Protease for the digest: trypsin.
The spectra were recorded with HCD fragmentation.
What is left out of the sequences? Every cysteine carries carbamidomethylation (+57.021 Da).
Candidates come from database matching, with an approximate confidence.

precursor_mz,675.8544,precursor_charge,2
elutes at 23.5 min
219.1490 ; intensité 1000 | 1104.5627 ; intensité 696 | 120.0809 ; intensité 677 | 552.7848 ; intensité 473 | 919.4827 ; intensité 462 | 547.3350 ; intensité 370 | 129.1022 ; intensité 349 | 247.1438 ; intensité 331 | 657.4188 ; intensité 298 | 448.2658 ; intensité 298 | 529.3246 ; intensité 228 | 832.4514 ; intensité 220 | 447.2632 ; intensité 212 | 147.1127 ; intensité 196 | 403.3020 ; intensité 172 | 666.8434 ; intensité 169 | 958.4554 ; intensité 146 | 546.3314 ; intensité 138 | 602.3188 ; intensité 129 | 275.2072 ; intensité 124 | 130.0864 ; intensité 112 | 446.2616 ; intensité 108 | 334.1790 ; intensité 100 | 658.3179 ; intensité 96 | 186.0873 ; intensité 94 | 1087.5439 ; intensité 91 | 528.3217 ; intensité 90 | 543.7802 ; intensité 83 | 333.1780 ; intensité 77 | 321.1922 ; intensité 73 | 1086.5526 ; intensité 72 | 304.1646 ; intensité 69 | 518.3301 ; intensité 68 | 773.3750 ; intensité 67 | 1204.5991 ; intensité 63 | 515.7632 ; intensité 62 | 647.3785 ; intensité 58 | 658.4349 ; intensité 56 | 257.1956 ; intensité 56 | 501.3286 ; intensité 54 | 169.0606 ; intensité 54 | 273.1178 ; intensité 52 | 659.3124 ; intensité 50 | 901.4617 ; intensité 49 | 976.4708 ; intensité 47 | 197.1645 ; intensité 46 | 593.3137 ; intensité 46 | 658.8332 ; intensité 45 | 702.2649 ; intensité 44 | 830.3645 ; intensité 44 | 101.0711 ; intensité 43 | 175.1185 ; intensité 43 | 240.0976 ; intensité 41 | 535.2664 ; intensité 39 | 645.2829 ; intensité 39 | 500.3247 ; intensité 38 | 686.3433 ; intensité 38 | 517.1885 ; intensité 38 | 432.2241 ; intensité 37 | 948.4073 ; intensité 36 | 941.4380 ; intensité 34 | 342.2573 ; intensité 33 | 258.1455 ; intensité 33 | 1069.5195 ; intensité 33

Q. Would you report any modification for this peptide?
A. The answer is no.

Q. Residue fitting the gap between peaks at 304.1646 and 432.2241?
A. A residue mass of 128.0586, that of glutamine (Q), matches the observed gap of 128.0595.

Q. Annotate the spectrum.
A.
ion	m/z
y(1) +K	147.1127
y(2) +K	275.2072
y(3) +K	403.3020
y(4) +D	518.3301
y(7) +GQE	832.4514
y(8) +S	919.4827
y(10) +GQ	1104.5627
y(10)^2+	552.7848
y(11)^2+ +V	602.3188
b(2) +FV	247.1438
b(3) +G	304.1646
b(4) +Q	432.2241
b(9)	948.4073
b(11) +KK	1204.5991
y(1)-H2O	129.1022
y(1)-NH3	130.0864
y(2)-H2O	257.1956
y(9)-NH3^2+	515.7632
y(10)-H2O	1086.5526
y(10)-NH3	1087.5439
y(10)-H2O^2+	543.7802
y(11)-H2O^2+	593.3137
a(2)	219.1490
parent-H2O^2+	666.8434
int. GQ	186.0873
int. GQS	273.1178
imm(Q)	101.0711
imm(F)	120.0809

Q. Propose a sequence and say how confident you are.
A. FVGQSGQEDKKK
ID confidence: 99%

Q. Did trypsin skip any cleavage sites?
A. 2, C-terminal to K10 and K11.

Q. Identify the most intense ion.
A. m/z 219.1490 = a(2); the first 2 residues (FV), charge 1+, minus CO.

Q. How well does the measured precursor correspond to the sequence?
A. Against the calculated m/z of 675.8542, the error is +0.2 ppm.